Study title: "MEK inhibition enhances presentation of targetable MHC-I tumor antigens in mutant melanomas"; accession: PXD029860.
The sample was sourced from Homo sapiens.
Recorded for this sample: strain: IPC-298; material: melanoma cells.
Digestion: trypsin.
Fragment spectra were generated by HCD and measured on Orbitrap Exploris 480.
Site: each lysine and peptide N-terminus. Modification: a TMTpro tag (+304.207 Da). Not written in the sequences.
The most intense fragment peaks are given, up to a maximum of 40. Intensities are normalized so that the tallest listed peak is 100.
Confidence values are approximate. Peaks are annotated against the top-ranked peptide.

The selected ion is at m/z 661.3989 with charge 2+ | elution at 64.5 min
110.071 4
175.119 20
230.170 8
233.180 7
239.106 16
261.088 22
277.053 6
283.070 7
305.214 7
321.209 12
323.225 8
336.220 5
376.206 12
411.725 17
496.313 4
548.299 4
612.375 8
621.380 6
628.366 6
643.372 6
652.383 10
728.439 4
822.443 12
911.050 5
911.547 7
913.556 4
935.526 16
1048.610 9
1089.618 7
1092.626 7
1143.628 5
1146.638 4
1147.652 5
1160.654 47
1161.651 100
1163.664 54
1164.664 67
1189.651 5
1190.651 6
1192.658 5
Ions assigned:
175.12	y1
935.53	b6
822.44	b5
652.38	parent-H2O(2+)
1048.61	b7
305.21	tag ion
Putative peptide: GFQNALIVR (medium)